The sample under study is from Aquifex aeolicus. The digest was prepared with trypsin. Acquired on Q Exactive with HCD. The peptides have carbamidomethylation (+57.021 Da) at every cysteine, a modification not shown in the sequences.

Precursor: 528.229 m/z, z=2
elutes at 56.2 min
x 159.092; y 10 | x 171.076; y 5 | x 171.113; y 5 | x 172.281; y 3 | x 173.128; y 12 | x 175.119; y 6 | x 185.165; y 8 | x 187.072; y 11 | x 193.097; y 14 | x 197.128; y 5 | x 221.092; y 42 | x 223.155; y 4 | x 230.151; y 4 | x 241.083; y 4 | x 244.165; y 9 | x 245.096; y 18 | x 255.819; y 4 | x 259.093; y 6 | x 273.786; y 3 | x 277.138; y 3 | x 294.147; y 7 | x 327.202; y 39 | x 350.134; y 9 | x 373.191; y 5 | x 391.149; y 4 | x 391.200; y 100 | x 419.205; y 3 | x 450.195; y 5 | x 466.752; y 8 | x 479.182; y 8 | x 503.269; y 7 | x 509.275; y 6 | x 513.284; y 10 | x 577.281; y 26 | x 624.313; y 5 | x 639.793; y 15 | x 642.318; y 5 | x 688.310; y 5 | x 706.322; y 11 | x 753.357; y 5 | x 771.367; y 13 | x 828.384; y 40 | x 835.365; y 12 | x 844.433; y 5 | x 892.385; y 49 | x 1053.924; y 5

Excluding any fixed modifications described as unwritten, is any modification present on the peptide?
Yes, the peptide has oxidation on M7.

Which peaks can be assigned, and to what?
294.15 y2 +M[+15.9949]K, 391.20 y3 +P, 577.28 y4 +W, 706.32 y5 +E, 835.37 y6 +E, 892.39 y7 +G, 221.09 b2 +YG, 350.13 b3 +E, 479.18 b4 +E, 230.15 y2-CH4SO, 327.20 y3-CH4SO, 373.19 y3-H2O, 513.28 y4-CH4SO, 688.31 y5-H2O, 771.37 y6-CH4SO, 828.38 y7-CH4SO, 193.10 a2, 187.07 int. GE, 241.08 int. EE-H2O, 245.10 int. PM[+15.9949], 259.09 int. EE, 159.09 W immonium

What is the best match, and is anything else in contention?
1. YGEEWPM[+15.9949]K, probability 0.99

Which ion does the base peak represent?
The annotation at m/z 391.200 is y3, which stands for the last 3 residues (PMK), charge 1+.